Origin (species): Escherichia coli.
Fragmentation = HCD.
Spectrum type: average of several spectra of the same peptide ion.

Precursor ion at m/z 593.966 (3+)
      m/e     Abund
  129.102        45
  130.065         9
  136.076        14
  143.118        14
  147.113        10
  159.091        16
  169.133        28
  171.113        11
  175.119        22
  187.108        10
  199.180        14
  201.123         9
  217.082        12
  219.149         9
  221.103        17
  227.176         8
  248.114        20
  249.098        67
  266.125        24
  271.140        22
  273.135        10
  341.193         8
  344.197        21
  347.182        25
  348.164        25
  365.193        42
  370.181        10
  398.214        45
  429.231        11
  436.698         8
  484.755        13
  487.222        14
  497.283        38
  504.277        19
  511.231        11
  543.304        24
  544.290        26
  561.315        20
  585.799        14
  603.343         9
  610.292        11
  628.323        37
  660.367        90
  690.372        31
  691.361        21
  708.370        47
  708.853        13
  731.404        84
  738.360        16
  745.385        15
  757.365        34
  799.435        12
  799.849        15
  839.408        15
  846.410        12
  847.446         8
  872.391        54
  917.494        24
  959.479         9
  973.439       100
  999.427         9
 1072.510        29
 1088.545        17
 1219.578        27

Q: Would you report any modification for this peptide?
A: Yes, specifically carbamidomethylation on H14.

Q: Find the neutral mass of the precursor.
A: 1778.876 Da. Working: subtract the proton mass 1.00728 from the m/z, then multiply by 3.

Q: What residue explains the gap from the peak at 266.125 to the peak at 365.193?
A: The step is 99.068; valine (V) has residue mass 99.068 and matches it.

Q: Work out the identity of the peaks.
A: {"147.113": "y1", "341.193": "y2", "398.214": "y3", "497.283": "y4", "628.323": "y5", "757.365": "y6", "872.391": "y7", "436.698": "y7++", "973.439": "y8", "487.222": "y8++", "1072.510": "y9", "1219.578": "y10", "610.292": "y10++", "266.125": "b2", "365.193": "b3", "561.315": "b5", "129.102": "y1-H2O", "370.181": "y6-H2O++", "248.114": "b2-H2O", "249.098": "b2-NH3", "347.182": "b3-H2O", "348.164": "b3-NH3", "543.304": "b5-H2O", "544.290": "b5-NH3", "690.372": "b6-H2O", "691.361": "b6-NH3", "201.123": "internal VT", "217.082": "internal TD", "344.197": "internal PVF"}

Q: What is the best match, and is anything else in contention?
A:
#1 QHVPVFVTDEMVGH(cam)K [0.99]